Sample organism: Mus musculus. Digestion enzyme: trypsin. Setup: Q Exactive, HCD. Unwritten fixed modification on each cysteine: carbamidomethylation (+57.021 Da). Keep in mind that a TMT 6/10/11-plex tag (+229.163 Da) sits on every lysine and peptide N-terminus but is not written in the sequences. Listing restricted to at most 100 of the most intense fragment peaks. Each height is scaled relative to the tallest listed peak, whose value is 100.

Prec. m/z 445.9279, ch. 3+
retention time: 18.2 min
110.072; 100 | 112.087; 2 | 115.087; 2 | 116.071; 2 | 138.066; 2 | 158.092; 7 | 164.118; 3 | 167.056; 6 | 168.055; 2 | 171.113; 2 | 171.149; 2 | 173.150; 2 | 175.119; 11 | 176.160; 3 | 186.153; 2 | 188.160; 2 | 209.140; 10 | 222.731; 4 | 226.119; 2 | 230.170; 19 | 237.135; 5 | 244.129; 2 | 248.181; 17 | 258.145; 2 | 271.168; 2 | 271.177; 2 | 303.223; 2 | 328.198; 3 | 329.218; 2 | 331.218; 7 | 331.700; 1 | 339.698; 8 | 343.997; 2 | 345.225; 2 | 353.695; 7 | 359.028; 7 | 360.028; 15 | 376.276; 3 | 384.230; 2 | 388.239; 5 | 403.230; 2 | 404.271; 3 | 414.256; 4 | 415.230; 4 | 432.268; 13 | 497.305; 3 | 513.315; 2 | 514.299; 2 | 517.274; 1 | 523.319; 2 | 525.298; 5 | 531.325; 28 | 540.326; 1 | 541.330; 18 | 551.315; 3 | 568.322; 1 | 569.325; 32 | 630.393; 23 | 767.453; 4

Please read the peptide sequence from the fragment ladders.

The uncharged mass of the precursor at m/z 445.9279 (3+) is 1334.762 Da.

We read the y series from the C-terminus, starting from water plus a proton (19.018):
y1 175.119: +156.101 = R
y3 345.225: +170.106 = possibly A + V, or G + L/I
y5 531.325: +186.100 = possibly S + V
y6 630.393: +99.068 = V
y7 767.453: +137.060 = H
What remains between the final y ion and the whole peptide (MH+)? 568.32 = an open gap

Start at 1.007 (a proton) and follow the b series from the N-terminus:
b1 331.218: +330.211 = T with the terminal +229.16
b2 432.268: +101.050 = T
b3 569.325: +137.057 = H

Reading, N- to C-terminus: TTHHV<186.100><170.106>R (unresolved stretches are given as masses).

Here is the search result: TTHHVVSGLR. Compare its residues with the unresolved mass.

Gap 186.100 -> VS (186.100)
Gap 170.106 -> GL (170.106)
The whole peptide comes to 1334.762 Da, against 1334.762 measured.

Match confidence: 99%
Matched peaks:
* 110.072 = imm(H)
* 569.325 = b3
* 531.325 = y5
* 630.393 = y6
* 230.170 = whole tag
* 541.330 = a3
* 432.268 = b2
* 175.119 = y1
* 209.140 = int(HV-CO)
* 331.218 = b1
* 353.695 = b4^2
* 158.092 = y1-NH3
* 237.135 = int(HV)
* 414.256 = b2-H2O
* 767.453 = y7
* 415.230 = y4-NH3
* 551.315 = b3-H2O
* 328.198 = y3-NH3
* 404.271 = a2
* 345.225 = y3
* 112.087 = imm(R-NH3)
* 514.299 = y5-NH3
* 513.315 = y5-H2O
* 271.177 = y2-NH3
* 303.223 = a1
* 258.145 = int(SGL)
* 384.230 = y7^2
* 171.113 = int(GL)
* 403.230 = b5^2
* 244.129 = int(VSG)
* 226.119 = int(VSG-H2O)